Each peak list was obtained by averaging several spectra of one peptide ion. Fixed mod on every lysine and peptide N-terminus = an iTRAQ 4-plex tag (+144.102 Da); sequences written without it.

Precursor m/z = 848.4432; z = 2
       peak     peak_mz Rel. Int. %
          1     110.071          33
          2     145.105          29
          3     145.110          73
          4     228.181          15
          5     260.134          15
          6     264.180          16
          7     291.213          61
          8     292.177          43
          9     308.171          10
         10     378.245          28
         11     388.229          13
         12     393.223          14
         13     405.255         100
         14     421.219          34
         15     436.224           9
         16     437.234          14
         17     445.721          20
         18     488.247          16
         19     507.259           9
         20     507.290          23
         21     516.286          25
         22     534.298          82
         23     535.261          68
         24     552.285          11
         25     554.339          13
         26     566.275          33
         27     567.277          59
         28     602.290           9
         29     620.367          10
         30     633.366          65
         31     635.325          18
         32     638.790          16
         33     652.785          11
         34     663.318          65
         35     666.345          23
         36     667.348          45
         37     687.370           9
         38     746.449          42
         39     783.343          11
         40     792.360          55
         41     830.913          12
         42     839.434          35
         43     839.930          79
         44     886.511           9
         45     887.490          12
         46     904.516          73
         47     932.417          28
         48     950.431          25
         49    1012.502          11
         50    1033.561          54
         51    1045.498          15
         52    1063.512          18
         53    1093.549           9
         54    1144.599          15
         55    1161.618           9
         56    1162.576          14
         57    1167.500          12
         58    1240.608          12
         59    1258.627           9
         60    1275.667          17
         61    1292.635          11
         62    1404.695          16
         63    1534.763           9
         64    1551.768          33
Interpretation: FENQEGTIVENK, probability 99%
PTMs: only the fixed ones
Molecular formula: C68[13C]6H118N18[15N]2O25
Calculated monoisotopic mass: 1694.8719 Da
Intensity explained: 67%
Bond coverage: 10 of 11
Order not shown by the fragments: G6-T7
Assigned peaks: y1 291.213, y2 405.255, y3 534.298, y4 633.366, y5 746.449, y7 904.516, y8 1033.561, y9 1161.618, y10 1275.667, y11 1404.695, b1 292.177, b2 421.219, b3 535.261, b4 663.318, b5 792.360, b7 950.431, b8 1063.512, b9 1162.576, y2-NH3 388.229, y3-H2O 516.286, y7-H2O 886.511, y7-NH3 887.490, y10-NH3 1258.627, b7-H2O 932.417, b8-H2O 1045.498, a1 264.180, a2 393.223, a4 635.325, p-H2O++ 839.434, p-NH3++ 839.930, whole tag 145.110

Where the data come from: Sample: Plasmodium falciparum. Fragmentation was done with HCD.